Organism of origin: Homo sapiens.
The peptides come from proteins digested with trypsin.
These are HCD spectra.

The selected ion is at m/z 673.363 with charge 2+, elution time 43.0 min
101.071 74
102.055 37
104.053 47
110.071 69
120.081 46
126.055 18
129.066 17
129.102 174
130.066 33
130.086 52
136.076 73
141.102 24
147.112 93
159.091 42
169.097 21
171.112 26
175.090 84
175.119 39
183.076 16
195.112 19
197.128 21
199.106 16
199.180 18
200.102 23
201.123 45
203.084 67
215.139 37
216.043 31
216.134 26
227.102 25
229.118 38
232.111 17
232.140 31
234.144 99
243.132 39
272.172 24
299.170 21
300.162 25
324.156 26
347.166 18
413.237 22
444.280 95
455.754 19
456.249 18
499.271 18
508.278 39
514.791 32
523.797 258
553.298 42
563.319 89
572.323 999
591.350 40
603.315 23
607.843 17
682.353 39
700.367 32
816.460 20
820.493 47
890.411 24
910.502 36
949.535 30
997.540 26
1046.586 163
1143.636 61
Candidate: MAPPETKFPLSK - confident, 99%
Mods: none; Chemical formula: C62H100N14O17S; Theoretical neutral mass: 1344.7112 Da; Share of listed intensity explained: 74%; Bond coverage: 9 of 11; Species: Homo sapiens; Measured neutral mass: 1344.711 Da
Peak annotations:
101.071 74 unknown
102.055 37 imm. E
104.053 47 imm. M
110.071 69 unknown
120.081 46 imm. F
126.055 18 unknown
129.066 17 unknown
129.102 174 y(1)-H2O
130.066 33 unknown
130.086 52 y(1)-NH3
136.076 73 unknown
141.102 24 int(AP-CO)
147.112 93 y(1)
159.091 42 unknown
169.097 21 int(AP)
171.112 26 unknown
175.090 84 a(2)
175.119 39 unknown
183.076 16 unknown
195.112 19 int(PP)
197.128 21 unknown
199.106 16 int(PE-CO)
199.180 18 unknown
200.102 23 unknown
201.123 45 int(LS)
203.084 67 b(2)
215.139 37 unknown
216.043 31 unknown
216.134 26 y(2)-H2O
227.102 25 int(PE)
229.118 38 unknown
232.111 17 unknown
232.140 31 unknown
234.144 99 y(2)
243.132 39 unknown
272.172 24 unknown
299.170 21 unknown
300.162 25 unknown
324.156 26 int(PPE)
347.166 18 unknown
413.237 22 unknown
444.280 95 y(4)
455.754 19 unknown
456.249 18 unknown
499.271 18 unknown
508.278 39 unknown
514.791 32 y(9)-H2O 2+
523.797 258 y(9) 2+
553.298 42 int(PPETK)
563.319 89 y(10)-H2O 2+
572.323 999 y(10) 2+
591.350 40 y(5)
603.315 23 int(PETKF)
607.843 17 y(11) 2+
682.353 39 unknown
700.367 32 int(PPETKF)
816.460 20 unknown
820.493 47 y(7)
890.411 24 unknown
910.502 36 unknown
949.535 30 y(8)
997.540 26 unknown
1046.586 163 y(9)
1143.636 61 y(10)